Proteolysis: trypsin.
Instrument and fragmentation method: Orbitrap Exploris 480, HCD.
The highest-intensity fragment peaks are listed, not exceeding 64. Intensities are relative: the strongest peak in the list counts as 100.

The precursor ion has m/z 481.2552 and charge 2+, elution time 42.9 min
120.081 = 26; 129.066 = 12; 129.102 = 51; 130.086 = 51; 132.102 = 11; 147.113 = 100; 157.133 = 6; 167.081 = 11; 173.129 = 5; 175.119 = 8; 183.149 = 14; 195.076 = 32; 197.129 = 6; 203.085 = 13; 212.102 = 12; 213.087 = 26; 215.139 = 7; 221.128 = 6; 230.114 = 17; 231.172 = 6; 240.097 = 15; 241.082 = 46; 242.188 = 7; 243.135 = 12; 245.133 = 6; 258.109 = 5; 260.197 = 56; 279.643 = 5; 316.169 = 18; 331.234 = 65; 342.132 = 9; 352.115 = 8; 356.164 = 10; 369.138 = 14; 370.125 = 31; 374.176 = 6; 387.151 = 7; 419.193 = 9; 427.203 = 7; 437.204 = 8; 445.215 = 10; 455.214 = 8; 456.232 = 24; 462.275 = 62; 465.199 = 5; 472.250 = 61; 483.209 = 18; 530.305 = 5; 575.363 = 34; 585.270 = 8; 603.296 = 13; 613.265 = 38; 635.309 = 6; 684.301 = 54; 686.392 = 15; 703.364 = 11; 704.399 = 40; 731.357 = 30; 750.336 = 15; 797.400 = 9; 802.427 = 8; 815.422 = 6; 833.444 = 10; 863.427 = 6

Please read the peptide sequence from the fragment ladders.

The 2+ precursor at m/z 481.2552 corresponds to a neutral mass of 960.496 Da.

Here is the y series, read from the C-terminus and starting from water plus a proton (19.018):
y1 147.113: +128.095 = K
y2 260.197: +113.084 = L/I
y3 331.234: +71.037 = A
y4 462.275: +131.041 = M
y5 575.363: +113.088 = L/I
y6 704.399: +129.036 = E
y7 833.444: +129.045 = E
Difference between MH+ and the last y ion: 128.06 = Q

The b ladder begins at 1.007 (a proton) and is read from the N-terminus:
b2 258.109: +257.102 = a gap that may be A + W, or C(+57.02) + P, or E + Q (this step gives no order)
b3 387.151: +129.042 = E

The spectrum is assigned to QEELMALK, calculated mass 960.495 Da. The ladders do not distinguish L from I.

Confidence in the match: high, 99%
Explained peaks:
| m/z | ion |
|---|---|
| 147.113 | y1+ |
| 331.234 | y3+ |
| 462.275 | y4+ |
| 472.250 | p-H2O++ |
| 260.197 | y2+ |
| 684.301 | b6-H2O+ |
| 129.102 | y1-H2O+ |
| 130.086 | y1-NH3+ |
| 241.082 | b2-NH3+ |
| 704.399 | y6+ |
| 613.265 | b5-H2O+ |
| 575.363 | y5+ |
| 370.125 | b3-NH3+ |
| 483.209 | b4-NH3+ |
| 316.169 | int. LMA |
| 230.114 | a2+ |
| 686.392 | y6-H2O+ |
| 240.097 | b2-H2O+ |
| 369.138 | b3-H2O+ |
| 203.085 | int. MA |
| 243.135 | int. EL |
| 356.164 | int. ELM-H2O |
| 445.215 | int. ELMA |
| 833.444 | y7+ |
| 387.151 | b3+ |
| 215.139 | int. EL-CO |
| 242.188 | y2-H2O+ |
| 245.133 | int. LM |
| 374.176 | int. ELM |
| 258.109 | b2+ |